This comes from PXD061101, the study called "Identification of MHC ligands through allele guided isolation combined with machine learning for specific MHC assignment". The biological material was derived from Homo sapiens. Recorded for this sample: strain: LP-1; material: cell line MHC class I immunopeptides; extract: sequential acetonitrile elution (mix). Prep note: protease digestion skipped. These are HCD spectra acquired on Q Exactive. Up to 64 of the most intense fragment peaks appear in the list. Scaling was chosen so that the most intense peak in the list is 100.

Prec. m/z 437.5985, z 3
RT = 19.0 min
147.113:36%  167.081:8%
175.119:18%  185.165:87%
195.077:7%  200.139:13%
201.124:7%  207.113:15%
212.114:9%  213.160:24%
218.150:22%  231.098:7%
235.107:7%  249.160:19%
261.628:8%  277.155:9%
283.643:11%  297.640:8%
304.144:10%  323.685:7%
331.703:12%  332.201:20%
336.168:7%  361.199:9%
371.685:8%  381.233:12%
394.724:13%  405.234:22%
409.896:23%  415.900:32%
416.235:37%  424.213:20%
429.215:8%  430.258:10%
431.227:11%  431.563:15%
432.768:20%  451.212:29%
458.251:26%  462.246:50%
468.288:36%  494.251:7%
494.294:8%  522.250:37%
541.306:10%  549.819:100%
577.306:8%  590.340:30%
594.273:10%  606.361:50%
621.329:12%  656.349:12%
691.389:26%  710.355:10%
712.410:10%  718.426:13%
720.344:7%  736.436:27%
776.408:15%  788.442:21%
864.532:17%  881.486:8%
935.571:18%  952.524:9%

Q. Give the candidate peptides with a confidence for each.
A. VLYAKNKYLAK
Confidence in the match: 0.99

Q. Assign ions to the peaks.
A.
m/z 549.819: y9²⁺
m/z 185.165: a2
m/z 606.361: y10²⁺
m/z 147.113: y1
m/z 468.288: y8²⁺
m/z 736.436: y6
m/z 213.160: b2
m/z 218.150: y2
m/z 432.768: y7²⁺
m/z 935.571: y8
m/z 864.532: y7
m/z 200.139: y2-H2O
m/z 541.306: y9-NH3²⁺
m/z 494.294: y4
m/z 201.124: y2-NH3
Likely co-fragmented peptide: RM(ox)FAPTKTWR, charge 3, m/z 437.23; its peaks: y1 175.119, b2 304.144, y2 361.199, b3 451.212, y3 462.246, b4 522.250, y4 590.340, y5 691.389, y6 788.442